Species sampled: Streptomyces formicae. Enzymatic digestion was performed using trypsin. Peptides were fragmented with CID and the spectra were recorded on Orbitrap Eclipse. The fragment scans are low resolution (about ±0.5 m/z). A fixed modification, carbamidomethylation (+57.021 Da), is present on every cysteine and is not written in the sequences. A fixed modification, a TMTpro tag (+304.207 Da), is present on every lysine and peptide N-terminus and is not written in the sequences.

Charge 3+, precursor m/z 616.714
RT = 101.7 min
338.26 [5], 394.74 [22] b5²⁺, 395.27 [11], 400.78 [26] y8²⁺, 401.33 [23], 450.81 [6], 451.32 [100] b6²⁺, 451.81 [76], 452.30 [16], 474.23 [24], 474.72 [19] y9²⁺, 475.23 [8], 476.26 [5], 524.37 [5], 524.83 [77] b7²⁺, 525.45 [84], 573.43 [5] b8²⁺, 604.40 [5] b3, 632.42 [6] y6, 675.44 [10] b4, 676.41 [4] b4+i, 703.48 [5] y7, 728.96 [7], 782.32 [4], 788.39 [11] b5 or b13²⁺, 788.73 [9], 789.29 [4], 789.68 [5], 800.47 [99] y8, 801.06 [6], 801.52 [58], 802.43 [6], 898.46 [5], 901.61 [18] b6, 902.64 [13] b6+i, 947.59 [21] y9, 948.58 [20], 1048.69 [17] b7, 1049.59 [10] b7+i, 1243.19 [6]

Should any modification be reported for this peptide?
Modifications to report: none.

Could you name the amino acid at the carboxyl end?
Arginine (R).

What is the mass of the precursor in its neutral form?
1847.120 Da, calculated as (m/z − 1.00728) × 3.

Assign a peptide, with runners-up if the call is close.
  TVVALLFPAGTVTVR (confidence 0.99)

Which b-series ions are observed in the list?
b3, b4, b5, b6, b7 and b8.

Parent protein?
Inosine-5'-monophosphate dehydrogenase (KY5_7548, A0A291QM24), residues 157 to 171.

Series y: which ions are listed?
y6, y7, y8 and y9.

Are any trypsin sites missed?
No, none.